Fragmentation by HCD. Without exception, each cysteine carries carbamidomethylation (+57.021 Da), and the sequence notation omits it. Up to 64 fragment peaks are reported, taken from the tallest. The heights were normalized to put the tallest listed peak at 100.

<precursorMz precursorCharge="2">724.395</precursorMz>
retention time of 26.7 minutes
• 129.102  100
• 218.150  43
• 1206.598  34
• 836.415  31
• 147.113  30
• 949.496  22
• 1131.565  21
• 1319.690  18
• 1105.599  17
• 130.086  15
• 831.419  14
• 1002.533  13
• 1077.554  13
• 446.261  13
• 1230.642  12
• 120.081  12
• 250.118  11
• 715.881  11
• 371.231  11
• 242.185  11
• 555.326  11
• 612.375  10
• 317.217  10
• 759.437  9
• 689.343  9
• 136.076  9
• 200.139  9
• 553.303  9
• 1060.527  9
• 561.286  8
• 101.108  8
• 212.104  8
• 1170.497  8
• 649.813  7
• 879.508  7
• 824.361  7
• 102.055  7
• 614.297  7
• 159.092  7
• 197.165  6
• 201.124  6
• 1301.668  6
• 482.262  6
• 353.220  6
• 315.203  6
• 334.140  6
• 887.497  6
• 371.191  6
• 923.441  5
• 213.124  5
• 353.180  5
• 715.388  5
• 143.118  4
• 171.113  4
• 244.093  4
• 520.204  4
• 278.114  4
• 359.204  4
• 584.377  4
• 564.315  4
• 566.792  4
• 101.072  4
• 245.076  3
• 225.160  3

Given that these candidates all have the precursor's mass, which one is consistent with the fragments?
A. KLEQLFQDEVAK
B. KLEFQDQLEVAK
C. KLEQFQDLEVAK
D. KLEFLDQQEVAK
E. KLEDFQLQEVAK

Answer: A
Ion types: b and y; matched: 20 for A, 13 for B, 14 for C, 13 for D and 13 for E.

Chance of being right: 0.99
Annotation: 101.072 -> imm. Q, 101.108 -> a1, 102.055 -> imm. E, 120.081 -> imm. F, 129.102 -> y1-H2O, 130.086 -> y1-NH3, 143.118 -> internal VA-CO, 147.113 -> y1, 171.113 -> internal VA, 200.139 -> y2-H2O, 201.124 -> y2-NH3, 218.150 -> y2, 225.160 -> b2-NH3, 242.185 -> b2, 244.093 -> internal QD, 245.076 -> internal DE, 317.217 -> y3, 353.180 -> internal LEQ-H2O, 353.220 -> b3-H2O, 371.191 -> internal LEQ, 371.231 -> b3, 446.261 -> y4, 482.262 -> b4-NH3, 520.204 -> internal FQDE, 561.286 -> y5, 584.377 -> a5, 612.375 -> b5, 689.343 -> y6, 715.388 -> precursor-H2O²⁺, 715.881 -> precursor-NH3²⁺, 759.437 -> b6, 836.415 -> y7, 887.497 -> b7, 949.496 -> y8, 1002.533 -> b8, 1060.527 -> y9-NH3, 1077.554 -> y9, 1131.565 -> b9, 1206.598 -> y10, 1230.642 -> b10, 1301.668 -> b11, 1319.690 -> y11